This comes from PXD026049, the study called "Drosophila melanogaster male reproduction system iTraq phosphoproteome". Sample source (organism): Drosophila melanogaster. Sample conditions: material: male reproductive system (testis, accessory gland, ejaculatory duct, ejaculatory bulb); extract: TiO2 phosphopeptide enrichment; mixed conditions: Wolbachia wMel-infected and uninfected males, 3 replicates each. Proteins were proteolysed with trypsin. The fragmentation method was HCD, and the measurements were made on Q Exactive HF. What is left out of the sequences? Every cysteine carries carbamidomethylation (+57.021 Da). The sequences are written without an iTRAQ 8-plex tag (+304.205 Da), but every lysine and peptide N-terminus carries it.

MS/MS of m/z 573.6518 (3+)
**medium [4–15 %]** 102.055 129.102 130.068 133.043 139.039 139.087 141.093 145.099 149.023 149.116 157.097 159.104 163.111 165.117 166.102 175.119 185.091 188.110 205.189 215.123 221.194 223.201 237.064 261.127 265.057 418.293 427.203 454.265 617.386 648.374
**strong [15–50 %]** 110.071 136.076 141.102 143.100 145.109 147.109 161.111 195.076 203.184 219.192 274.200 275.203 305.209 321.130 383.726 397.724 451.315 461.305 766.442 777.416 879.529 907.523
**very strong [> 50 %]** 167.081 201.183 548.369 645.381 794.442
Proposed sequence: RGFEIPS(ph)PK
Assignment confidence: 99%
Formula: C61[13C]14H124N19[15N]2O22P; Theoretical neutral mass: 1717.9378 Da; Error: -2.4 ppm; Explained intensity: 33%; Neutral mass: 1717.934 Da; Residues the ladder does not order: R1-E4, P6-S7
Explained peaks:
ion	m/z
b4	794.44
y2	548.37
y1	451.32
b4(2+)	397.72
a4	766.44
b5	907.52
a5	879.53
b4-NH3	777.42
whole tag	305.21
imm. E	102.06
b3-NH3	648.37
y3-H3PO4	617.39
b5(2+)	454.27